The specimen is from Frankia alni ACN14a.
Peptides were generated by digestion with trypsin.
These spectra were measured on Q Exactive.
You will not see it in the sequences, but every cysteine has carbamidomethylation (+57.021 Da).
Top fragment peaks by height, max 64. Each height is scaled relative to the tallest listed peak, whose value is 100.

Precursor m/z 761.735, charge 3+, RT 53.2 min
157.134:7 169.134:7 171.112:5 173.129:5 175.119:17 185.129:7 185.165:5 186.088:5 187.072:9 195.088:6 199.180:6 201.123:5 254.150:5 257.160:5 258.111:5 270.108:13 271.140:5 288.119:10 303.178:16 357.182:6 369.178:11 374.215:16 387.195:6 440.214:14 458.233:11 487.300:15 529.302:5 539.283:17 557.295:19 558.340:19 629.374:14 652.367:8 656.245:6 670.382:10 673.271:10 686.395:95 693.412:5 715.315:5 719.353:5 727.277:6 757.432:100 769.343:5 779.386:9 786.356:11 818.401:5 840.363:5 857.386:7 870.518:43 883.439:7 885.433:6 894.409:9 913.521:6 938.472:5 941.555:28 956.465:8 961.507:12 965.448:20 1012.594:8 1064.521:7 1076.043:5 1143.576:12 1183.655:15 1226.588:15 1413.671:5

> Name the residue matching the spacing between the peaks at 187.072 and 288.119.
The distance between the peaks is 101.047, which fits the residue mass of threonine (T), 101.048.

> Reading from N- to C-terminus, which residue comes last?
It is arginine (R).

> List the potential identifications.
GETVAVIGCGGVGNAAIAGAAIAGAR [99%]

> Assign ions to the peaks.
int(AI-CO) 157.134, int(VA) 171.112, int(TV-CO) 173.129, y1 175.119, int(AI) 185.129, int(NA) 186.088, b2 187.072, int(TV) 201.123, b3-H2O 270.108, int(VGN) 271.140, b3 288.119, y3 303.178, b4-H2O 369.178, y4 374.215, b5-H2O 440.214, y5 487.300, a6 529.302, b6-H2O 539.283, b6 557.295, y6 558.340, y7 629.374, b7-H2O 652.367, b7 670.382, y8 686.395, y9 757.432, y10 870.518, y11 941.555, y12 1012.594, y14 1183.655, b16 1413.671

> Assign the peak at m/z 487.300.
The peak at m/z 487.300 is y5: the last 5 residues (IAGAR), charge 1+.

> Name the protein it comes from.
NAD/mycothiol-dependent formaldehyde dehydrogenase (MD-FALDH) (FRAAL2245, Q0RNJ4), residues 172 to 197.

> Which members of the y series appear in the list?
y1, y3, y4, y5, y6, y7, y8, y9, y10, y11, y12 and y14.

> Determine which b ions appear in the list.
b2, b3, b6, b7 and b16.